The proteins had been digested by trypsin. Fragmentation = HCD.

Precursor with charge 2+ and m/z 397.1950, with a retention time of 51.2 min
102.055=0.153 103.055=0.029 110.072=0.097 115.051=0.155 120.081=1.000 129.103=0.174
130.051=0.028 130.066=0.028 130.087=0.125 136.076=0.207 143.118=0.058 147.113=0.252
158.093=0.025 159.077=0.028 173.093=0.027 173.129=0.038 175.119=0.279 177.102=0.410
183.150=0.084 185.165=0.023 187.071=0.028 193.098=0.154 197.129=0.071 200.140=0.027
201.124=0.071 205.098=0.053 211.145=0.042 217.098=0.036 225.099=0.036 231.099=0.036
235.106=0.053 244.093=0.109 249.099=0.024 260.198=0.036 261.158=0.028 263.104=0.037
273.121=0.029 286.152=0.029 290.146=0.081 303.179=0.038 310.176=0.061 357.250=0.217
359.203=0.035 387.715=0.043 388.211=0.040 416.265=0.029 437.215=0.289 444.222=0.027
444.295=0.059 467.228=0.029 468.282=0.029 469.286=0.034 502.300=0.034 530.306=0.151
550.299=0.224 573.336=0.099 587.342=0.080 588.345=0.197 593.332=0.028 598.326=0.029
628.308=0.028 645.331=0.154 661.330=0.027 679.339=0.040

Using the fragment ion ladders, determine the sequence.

The precursor m/z of 397.1950 at charge 2+ translates to a neutral mass of 792.375 Da.

y ladder as read from the C-terminus, with water plus a proton (19.018) as the base:
y1 175.119: +156.101 = R
y2 290.146: +115.027 = D
y3 437.215: +147.069 = F
y4 550.299: +113.084 = L/I
y5 679.339: +129.040 = E
End of the y ladder to MH+: 114.04 = maybe N, or G + G

The b ions, taken from the N-terminus, build up from a proton (1.007):
b 115.051: +114.044 = maybe N, or G + G
b 244.093: +129.042 = E

Sequence with mass gaps: [114.044 Da]ELFDR. L stands for leucine or isoleucine, which have the same mass.

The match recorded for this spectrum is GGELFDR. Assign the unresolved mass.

114.044 = GG (calculated 114.043)
Total: 792.377 Da calculated, 792.375 Da from the precursor.

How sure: secure, 98%
Fragment matches:
immonium E 102.055
b2 115.051
immonium F 120.081
y1-NH3 158.093
y1 175.119
b3 244.093
y2-NH3 273.121
y2 290.146
y3 437.215
y4 550.299
y5-H2O 661.330
y5 679.339